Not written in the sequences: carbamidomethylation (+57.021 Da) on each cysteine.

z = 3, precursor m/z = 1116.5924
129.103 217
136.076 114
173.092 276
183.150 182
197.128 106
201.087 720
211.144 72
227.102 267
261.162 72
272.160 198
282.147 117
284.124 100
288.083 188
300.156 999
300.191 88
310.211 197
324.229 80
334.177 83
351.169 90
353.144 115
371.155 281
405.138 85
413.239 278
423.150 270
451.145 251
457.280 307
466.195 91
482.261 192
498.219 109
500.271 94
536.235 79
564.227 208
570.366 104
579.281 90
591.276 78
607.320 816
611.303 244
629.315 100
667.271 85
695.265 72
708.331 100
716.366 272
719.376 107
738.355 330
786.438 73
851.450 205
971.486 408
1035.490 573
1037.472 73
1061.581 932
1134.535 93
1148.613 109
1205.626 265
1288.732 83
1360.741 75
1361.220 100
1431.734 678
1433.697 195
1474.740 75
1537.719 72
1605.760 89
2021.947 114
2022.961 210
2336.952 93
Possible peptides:
1) [Acetyl]-SAVLSEPVLFLKPSTAYAPEGSPILMPAYTR: 35%
Precursor neutral mass: 3346.755 Da
Peak labels:
* 607.32 = y5
* 738.36 = y6
* 851.45 = y7
* 1061.58 = y9
* 1148.61 = y10
* 1205.63 = y11
* 1431.73 = y13
* 716.37 = y13^2
* 201.09 = b2
* 300.16 = b3
* 413.24 = b4
* 500.27 = b5
* 629.32 = b6
* 282.15 = b3-H2O
* 482.26 = b5-H2O
* 611.30 = b6-H2O
* 173.09 = a2
* 272.16 = a3
* 183.15 = internal-PI-CO
* 197.13 = internal-PV
* 211.14 = internal-PI
* 227.10 = internal-EP
* 261.16 = internal-LF
* 284.12 = internal-PEG
* 300.19 = internal-VLS
* 310.21 = internal-PVL
* 324.23 = internal-PIL
* 371.16 = internal-PEGS
* 457.28 = internal-PVLF
* 570.37 = internal-PVLFL
* 591.28 = internal-PSTAYA
* 136.08 = immonium Y

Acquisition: The sample is from Homo sapiens. Sample conditions: run type: fraction series; material: kidney cortex biopsy, pooled; fraction: gel slice 19. The digestion used trypsin. Mass spectrometer: Q Exactive HF.